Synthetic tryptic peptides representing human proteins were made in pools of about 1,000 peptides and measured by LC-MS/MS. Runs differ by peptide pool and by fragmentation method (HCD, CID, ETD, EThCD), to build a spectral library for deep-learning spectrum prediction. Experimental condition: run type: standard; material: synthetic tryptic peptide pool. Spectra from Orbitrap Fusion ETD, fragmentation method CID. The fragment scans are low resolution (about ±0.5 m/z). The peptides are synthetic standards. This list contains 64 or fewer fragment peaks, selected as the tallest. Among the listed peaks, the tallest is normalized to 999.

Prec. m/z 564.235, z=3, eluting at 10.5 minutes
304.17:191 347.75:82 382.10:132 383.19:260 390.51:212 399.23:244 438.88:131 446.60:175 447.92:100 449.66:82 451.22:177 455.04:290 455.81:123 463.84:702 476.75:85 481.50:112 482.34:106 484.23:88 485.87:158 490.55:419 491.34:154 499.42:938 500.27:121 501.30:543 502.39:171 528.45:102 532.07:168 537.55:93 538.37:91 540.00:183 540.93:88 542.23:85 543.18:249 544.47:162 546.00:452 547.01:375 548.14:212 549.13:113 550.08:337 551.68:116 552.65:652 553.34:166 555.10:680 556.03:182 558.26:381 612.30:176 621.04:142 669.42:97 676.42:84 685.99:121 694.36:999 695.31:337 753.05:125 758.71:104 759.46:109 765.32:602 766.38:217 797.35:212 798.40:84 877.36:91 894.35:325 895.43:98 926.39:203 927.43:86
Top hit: SVHC[+57.0215]QGQEAENM[+15.9949]ER
Match probability: 0.99
Chemical formula: C64H103N23O27S2; Calculated monoisotopic mass: 1689.6835 Da; Share of listed intensity explained: 42%; Backbone bonds with an ion: 9 of 13; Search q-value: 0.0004; Order not fixed by the main ion series: S1-V2, H3-C4, G6-Q7, E10-N11
Peak annotations: y2 (304.17) | y3 (451.22) | y6 (765.32) | y7 (894.35) | y7^2+ (447.92) | y12^2+ (753.05) | b4 (484.23) | b5 (612.30) | b7 (797.35) | b7^2+ (399.23) | b8 (926.39) | b8^2+ (463.84) | b9^2+ (499.42) | b11^2+ (621.04) | b13^2+ (758.71) | y5 or b12^2+ (694.36) | p-H2O^3+ (558.26) | y6 isotope (766.38) | b7 isotope (798.40) | y7 isotope (895.43) | b8 isotope (927.43)